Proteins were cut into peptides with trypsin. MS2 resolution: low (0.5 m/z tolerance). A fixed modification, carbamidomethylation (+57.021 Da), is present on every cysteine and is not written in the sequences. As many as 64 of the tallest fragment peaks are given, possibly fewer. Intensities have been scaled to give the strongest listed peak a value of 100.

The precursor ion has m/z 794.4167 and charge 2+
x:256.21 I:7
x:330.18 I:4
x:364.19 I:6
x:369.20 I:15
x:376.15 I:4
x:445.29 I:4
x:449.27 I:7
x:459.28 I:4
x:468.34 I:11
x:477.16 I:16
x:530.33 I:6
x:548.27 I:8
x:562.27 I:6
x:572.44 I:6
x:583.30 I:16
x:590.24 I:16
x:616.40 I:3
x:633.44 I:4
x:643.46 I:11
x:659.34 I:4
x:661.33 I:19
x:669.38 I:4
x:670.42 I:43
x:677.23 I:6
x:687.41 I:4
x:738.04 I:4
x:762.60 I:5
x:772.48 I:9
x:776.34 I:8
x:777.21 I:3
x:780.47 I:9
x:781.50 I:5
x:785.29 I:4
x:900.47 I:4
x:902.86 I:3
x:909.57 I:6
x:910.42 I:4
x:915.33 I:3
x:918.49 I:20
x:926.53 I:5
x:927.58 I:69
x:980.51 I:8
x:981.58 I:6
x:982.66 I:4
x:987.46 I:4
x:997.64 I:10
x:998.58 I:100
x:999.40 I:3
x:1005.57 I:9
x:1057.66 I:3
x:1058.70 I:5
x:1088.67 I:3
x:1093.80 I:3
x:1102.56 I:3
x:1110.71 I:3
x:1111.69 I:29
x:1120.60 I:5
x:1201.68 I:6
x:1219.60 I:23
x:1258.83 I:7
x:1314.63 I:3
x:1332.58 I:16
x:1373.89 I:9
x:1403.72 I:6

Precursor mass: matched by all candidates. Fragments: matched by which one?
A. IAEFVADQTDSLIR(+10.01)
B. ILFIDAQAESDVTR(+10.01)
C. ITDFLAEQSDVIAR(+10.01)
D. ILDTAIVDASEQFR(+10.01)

ITDFLAEQSDVIAR(+10.01), listed as C. How many b and y ions does each candidate match? 2 for A, 4 for B, 22 for C and 3 for D.

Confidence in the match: 0.99
What each peak is:
y2: 256.21
b3: 330.18
y3: 369.20
a4: 449.27
b4-H2O: 459.28
y4: 468.34
b4: 477.16
a5: 562.27
b5-H2O: 572.44
y5: 583.30
b5: 590.24
a6: 633.44
b6-H2O: 643.46
b6: 661.33
y6: 670.42
y12++: 687.41
y13++: 738.04
b7-H2O: 772.48
y7-H2O: 780.47
b8-H2O: 900.47
y8-H2O: 909.57
b8: 918.49
y8: 927.58
y9-H2O: 980.51
b9-H2O: 987.46
y9: 998.58
y9 isotope: 999.40
b9: 1005.57
b10-H2O: 1102.56
y10: 1111.69
b10: 1120.60
b11-H2O: 1201.68
b11: 1219.60
y11: 1258.83
b12-H2O: 1314.63
b12: 1332.58
y12: 1373.89
b13: 1403.72